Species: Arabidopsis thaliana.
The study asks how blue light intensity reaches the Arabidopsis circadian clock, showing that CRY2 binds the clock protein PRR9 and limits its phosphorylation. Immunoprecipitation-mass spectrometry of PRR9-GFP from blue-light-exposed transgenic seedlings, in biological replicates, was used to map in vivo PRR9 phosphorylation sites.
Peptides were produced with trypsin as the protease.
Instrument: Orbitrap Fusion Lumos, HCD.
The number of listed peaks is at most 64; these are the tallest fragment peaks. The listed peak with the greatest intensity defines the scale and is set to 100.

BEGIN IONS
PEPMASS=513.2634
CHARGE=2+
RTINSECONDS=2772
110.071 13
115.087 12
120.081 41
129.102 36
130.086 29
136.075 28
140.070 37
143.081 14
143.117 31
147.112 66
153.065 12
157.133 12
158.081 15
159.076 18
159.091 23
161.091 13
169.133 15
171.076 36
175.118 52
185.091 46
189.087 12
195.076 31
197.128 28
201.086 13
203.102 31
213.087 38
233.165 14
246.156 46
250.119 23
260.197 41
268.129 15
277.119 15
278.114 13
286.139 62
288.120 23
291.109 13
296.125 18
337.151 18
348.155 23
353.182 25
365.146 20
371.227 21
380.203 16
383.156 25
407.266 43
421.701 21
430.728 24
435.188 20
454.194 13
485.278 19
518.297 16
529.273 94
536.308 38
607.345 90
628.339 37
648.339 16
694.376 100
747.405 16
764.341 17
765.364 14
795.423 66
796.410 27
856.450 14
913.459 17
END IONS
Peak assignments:
147.112	y1 +K
260.197	y2 +L
407.266	y3 +F
536.308	y4 +E
607.345	y5 +A
694.376	y6 +S
795.423	y7 +T
129.102	y1-18
130.086	y1-17
518.297	y4-18
213.087	b2-18
203.102	a2
288.120	int. SAE
348.155	int. AEF
435.188	int. SAEF
120.081	immonium F
Likeliest peptide: ETTSAEFLK
Reliability: very strong, 99%
Precursor error: +4.4 ppm
Explained intensity: 38%
Residues whose order the peaks leave open: E1-T2